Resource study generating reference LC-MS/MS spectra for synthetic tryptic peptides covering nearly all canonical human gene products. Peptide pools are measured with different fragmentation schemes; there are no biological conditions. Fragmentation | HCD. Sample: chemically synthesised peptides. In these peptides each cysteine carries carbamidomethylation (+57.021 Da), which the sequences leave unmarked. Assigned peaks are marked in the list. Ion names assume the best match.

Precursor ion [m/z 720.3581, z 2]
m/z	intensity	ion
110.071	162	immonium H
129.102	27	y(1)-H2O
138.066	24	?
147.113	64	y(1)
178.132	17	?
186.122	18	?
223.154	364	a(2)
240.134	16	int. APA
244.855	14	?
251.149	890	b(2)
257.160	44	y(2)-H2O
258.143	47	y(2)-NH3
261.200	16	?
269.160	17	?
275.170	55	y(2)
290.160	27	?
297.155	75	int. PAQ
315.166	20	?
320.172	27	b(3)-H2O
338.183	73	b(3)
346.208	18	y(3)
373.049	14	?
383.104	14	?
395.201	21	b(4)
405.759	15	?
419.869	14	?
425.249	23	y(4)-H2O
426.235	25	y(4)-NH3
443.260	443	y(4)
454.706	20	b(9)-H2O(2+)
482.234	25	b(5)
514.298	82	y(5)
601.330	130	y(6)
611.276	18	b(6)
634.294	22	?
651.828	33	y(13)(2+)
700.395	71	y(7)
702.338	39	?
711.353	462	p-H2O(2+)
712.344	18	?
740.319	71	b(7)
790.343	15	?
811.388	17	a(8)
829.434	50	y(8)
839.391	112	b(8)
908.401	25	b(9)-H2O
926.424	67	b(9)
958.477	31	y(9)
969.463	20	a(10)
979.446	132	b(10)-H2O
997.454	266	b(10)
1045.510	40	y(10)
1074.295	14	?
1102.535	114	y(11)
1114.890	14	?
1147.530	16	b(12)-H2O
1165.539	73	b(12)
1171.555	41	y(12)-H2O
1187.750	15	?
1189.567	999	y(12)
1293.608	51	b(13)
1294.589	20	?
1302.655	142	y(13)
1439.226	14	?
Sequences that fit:
1. HLSGSEEVSAPAQK [very strong, 99%]
Modified residues: none
Calculated mass: 1438.7052 Da
Precursor error: -2.5 ppm
Neutral mass: 1438.702 Da
Stretches of unproven order: none